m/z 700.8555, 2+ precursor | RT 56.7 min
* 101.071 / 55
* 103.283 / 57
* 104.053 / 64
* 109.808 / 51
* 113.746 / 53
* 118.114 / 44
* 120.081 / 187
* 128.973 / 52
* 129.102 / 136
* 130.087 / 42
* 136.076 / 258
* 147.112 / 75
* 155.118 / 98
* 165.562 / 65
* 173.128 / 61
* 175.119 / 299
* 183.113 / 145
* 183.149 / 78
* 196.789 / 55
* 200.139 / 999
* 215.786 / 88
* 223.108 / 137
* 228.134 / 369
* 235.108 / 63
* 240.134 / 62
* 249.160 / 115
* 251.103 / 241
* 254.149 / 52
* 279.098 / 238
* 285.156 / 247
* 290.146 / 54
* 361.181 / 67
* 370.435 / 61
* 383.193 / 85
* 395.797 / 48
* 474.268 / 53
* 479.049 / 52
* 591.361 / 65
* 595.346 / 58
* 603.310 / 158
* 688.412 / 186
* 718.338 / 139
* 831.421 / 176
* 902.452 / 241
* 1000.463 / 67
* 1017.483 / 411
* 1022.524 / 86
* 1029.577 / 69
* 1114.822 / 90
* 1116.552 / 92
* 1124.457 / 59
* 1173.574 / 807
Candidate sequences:
  NIGVDALDELADR: almost certain, 99%
Modified residues: none; Chemical formula: C58H97N17O23; Calculated monoisotopic mass: 1399.6943 Da; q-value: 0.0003; Protein: Possible protease IV SppA (Endopeptidase IV) (Signal peptide peptidase) (sppA, P95072); Neutral mass: 1399.696 Da
Peaks accounted for: y1 (175.119); a2 (200.139); b2 (228.134); b3 (285.156); y2 (290.146); y3 (361.181); y4 (474.268); y5 (603.310); y6 (718.338); y7 (831.421); y8 (902.452); y9-NH3 (1000.463); y9 (1017.483); b10-H2O (1022.524); y10 (1116.552); y11 (1173.574)

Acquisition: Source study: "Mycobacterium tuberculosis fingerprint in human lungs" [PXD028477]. The study covers Homo sapiens and Mycobacterium tuberculosis H37Rv. Conditions of this sample: material: exhaled breath condensate; extract: total protein, trypsin digest. The proteins had been digested by trypsin. What were the spectra measured on? Q Exactive HF-X.